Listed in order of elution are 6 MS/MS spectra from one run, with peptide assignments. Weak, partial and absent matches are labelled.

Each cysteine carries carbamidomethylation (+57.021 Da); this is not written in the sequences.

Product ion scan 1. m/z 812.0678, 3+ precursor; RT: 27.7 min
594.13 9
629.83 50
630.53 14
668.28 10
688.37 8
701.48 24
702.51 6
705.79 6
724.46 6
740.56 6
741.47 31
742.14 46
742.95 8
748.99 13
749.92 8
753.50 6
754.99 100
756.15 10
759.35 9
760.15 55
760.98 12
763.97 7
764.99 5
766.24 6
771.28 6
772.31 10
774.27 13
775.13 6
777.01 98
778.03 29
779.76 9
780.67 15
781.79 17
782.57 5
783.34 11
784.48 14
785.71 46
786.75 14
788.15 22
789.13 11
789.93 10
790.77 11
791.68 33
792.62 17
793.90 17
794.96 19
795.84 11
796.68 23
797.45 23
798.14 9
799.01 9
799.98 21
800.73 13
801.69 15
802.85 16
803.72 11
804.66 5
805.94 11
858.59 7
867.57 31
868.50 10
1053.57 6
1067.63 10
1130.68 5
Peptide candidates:
1) GDMEDRRPPGQKPGPDLTSAPGR	90%
Assignments:
m/z 629.83: y18(3+)
m/z 701.48: y7
m/z 702.51: y7 13C
m/z 754.99: y21(3+)
m/z 788.15: y16(2+)
m/z 858.59: b16-18(2+)
m/z 867.57: b16(2+)
m/z 1053.57: b20(2+)
m/z 1067.63: y11
m/z 1130.68: b22(2+)

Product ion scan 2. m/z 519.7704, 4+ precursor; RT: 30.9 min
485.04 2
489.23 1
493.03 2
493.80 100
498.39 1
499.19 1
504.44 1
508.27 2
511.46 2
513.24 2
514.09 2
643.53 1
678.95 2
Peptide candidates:
1) EHLNYWYTLKAYYLAK	60%
Assignments: nothing assigned

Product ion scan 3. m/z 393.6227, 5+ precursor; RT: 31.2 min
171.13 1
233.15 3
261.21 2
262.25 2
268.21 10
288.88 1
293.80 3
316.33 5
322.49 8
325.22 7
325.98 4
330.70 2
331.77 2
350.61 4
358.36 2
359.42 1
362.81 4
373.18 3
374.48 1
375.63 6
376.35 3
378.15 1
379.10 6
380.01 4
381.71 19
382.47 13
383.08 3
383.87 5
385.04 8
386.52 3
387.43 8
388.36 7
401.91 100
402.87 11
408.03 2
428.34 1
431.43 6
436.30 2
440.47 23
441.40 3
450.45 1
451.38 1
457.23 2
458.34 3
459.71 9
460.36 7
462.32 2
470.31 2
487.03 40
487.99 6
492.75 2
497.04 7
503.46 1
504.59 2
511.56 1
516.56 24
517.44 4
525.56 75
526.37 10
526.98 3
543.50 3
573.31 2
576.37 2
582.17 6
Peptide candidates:
1) RKHVLSGTLGIPEHTYR	90%
Assignments:
m/z 268.21: b2-17
m/z 401.91: y6(2+)
m/z 440.47: b8(2+)
m/z 487.03: y8(2+)
m/z 516.56: b10-18(2+)
m/z 525.56: b10(2+)

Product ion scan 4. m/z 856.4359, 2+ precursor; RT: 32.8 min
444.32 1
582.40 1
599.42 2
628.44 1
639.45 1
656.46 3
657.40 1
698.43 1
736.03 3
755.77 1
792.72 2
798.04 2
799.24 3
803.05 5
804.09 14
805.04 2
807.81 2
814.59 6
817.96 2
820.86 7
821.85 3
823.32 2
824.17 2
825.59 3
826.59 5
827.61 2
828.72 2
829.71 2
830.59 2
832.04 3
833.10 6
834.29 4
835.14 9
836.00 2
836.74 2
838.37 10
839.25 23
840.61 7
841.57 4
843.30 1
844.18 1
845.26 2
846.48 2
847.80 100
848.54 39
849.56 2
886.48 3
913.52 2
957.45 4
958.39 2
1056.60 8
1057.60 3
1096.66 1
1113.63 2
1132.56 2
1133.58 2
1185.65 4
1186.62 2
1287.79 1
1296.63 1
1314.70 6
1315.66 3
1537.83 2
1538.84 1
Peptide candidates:
1) QIREEVASTVSSSYR	99%
Assignments:
m/z 656.46: b5
m/z 657.40: b5 13C
m/z 698.43: y6
m/z 736.03: y13(2+)
m/z 826.59: b7
m/z 827.61: b7 13C
m/z 847.80: prec-18(2+)
m/z 886.48: y8
m/z 913.52: b8
m/z 957.45: y9
m/z 958.39: y9 13C
m/z 1056.60: y10
m/z 1057.60: y10 13C
m/z 1113.63: b10
m/z 1185.65: y11
m/z 1186.62: y11 13C
m/z 1314.70: y12
m/z 1315.66: y12 13C
m/z 1537.83: b14
m/z 1538.84: b14 13C

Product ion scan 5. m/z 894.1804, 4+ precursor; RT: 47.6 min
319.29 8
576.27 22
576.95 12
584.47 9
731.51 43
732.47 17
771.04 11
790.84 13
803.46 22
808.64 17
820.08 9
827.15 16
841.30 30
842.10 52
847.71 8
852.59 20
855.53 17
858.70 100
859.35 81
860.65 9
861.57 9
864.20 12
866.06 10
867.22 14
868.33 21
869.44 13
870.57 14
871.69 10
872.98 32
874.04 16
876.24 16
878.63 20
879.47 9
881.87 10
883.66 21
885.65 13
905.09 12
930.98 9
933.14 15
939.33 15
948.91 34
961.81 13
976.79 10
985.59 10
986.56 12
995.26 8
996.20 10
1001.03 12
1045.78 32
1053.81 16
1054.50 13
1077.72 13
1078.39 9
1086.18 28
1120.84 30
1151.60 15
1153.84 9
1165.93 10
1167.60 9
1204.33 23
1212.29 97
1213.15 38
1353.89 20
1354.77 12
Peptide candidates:
1) LTEACAHLRDPDCLLVATDRDPWHPLSDGSR	99%
Assignments:
m/z 319.29: y3
m/z 584.47: b10(2+)
m/z 731.51: y7
m/z 732.47: y7 13C
m/z 808.64: b21(3+)
m/z 820.08: y14(2+)
m/z 827.15: b14(2+)
m/z 855.53: y15(2+)
m/z 868.33: y8
m/z 869.44: y8 13C
m/z 883.66: b15(2+)
m/z 905.09: y16(2+)
m/z 933.14: b16(2+)
m/z 948.91: b24(3+)
m/z 961.81: y17(2+)
m/z 1054.50: y9
m/z 1077.72: y28(3+)
m/z 1120.84: y29(3+)
m/z 1151.60: y10
m/z 1167.60: b10
m/z 1204.33: y21(2+)
m/z 1212.29: b21(2+)
m/z 1353.89: b23(2+)

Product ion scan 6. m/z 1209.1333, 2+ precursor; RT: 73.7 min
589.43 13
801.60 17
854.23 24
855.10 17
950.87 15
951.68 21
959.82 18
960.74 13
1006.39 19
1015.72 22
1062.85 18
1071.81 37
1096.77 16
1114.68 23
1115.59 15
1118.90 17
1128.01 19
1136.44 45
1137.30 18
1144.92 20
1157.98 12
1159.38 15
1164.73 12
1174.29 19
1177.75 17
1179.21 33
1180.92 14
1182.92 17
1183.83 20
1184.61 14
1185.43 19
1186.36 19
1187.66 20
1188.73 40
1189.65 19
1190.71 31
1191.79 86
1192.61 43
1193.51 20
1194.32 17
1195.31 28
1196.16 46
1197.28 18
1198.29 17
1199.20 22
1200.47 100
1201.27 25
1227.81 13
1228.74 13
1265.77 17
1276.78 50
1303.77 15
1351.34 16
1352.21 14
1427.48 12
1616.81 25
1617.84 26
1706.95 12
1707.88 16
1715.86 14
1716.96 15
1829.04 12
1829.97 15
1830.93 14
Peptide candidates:
1) EKIETELRDICNDVLSLLEK	90%
Assignments:
m/z 589.43: y5
m/z 801.60: y7
m/z 959.82: y16(2+)
m/z 1071.81: b18(2+) or y18-18(2+)
m/z 1096.77: b9-18
m/z 1114.68: b9
m/z 1115.59: b9 13C
m/z 1136.44: b19(2+)
m/z 1144.92: y19(2+)
m/z 1190.71: y10
m/z 1200.47: prec-18(2+)
m/z 1227.81: b10
m/z 1303.77: y11
m/z 1616.81: b13
m/z 1617.84: b13 13C
m/z 1715.86: b14
m/z 1716.96: b14 13C
m/z 1829.04: b15
m/z 1829.97: b15 13C

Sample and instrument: The sample is from Mus musculus. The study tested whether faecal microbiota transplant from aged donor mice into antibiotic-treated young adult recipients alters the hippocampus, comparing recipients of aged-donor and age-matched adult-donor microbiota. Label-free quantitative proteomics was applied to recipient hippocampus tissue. Protease for the digest: trypsin. Mass spectrometer: Orbitrap Fusion ETD. Fragmentation method: CID. Low-resolution MS/MS; allow 0.5 m/z on fragment masses.